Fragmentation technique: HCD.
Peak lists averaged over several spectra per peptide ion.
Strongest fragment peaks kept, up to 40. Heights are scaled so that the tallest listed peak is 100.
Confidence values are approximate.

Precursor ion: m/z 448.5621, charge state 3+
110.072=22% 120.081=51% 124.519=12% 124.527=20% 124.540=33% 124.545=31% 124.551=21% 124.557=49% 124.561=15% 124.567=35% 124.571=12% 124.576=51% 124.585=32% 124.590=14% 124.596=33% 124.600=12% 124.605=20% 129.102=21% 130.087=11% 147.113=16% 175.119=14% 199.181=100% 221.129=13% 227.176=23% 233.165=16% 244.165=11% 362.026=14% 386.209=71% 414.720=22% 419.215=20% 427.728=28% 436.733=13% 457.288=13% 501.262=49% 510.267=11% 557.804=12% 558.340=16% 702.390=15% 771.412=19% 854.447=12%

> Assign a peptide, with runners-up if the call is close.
{"IIFTS(ph)GSTGRPK": 0.95}

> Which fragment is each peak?
- immonium F, 120.081
- y1-H2O, 129.102
- y1-NH3, 130.087
- y1, 147.113
- a2, 199.181
- b2, 227.176
- y2, 244.165
- y8-H3PO4(2+), 386.209
- y9-H3PO4(2+), 436.733
- y4, 457.288
- y10-H3PO4(2+), 510.267
- y5, 558.340
- y7, 702.390
- y8-H3PO4, 771.412